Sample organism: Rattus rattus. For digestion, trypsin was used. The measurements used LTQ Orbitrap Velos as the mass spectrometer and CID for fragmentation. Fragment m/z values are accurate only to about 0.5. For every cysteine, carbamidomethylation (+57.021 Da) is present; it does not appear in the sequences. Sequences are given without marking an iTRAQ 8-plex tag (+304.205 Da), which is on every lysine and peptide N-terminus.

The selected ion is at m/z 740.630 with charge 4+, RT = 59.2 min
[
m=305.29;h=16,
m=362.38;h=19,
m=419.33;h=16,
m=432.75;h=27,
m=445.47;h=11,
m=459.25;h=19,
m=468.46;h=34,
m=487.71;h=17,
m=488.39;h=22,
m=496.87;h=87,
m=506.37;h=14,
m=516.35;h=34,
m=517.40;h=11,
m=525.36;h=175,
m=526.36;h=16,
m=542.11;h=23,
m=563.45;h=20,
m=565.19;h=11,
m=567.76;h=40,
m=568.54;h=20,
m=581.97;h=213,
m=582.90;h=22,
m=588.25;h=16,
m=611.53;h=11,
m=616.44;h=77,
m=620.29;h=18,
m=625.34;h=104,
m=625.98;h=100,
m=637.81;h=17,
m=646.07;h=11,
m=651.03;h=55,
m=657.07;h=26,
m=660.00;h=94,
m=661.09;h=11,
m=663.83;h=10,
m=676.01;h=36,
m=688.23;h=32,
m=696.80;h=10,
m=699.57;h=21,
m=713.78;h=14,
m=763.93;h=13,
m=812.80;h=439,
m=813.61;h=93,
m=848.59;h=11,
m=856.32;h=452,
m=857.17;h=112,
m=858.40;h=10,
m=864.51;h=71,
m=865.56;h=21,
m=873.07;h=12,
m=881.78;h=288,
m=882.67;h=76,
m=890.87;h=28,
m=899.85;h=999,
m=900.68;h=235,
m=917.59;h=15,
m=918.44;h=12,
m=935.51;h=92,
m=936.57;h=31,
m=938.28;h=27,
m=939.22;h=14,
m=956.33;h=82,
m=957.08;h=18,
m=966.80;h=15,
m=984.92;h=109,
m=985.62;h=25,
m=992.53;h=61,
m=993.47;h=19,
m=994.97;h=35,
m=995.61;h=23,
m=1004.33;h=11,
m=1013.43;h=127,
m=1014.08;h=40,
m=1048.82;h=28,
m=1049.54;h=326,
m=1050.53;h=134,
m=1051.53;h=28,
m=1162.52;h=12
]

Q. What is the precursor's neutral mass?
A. First m/z − 1.00728, then × 4: 2958.491 Da.

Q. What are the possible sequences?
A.
1) GGSGGDEAGGISSPGGIASAERPSEALLR, probability 99%

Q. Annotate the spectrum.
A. 812.80: y16²⁺, 856.32: y17²⁺, 899.85: y18²⁺, 956.33: y19²⁺, 984.92: y20²⁺, 1013.43: y21²⁺, 1048.82: y22²⁺, 563.45: b4, 864.51: b7, 935.51: b8, 992.53: b9, 496.87: b9²⁺, 1049.54: b10, 525.36: b10²⁺, 581.97: b11²⁺, 625.34: b12²⁺, 488.39: b3-H2O, 865.56: b7 M+1, 993.47: b9 M+1, 1050.53: b10 M+1

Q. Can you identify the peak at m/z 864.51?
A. What appears at m/z 864.51 is b7, namely the first 7 residues (GGSGGDE), charge 1+.

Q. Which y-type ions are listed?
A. y16, y17, y18, y19, y20, y21 and y22.

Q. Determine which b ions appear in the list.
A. b4, b7, b8, b9, b10, b11 and b12.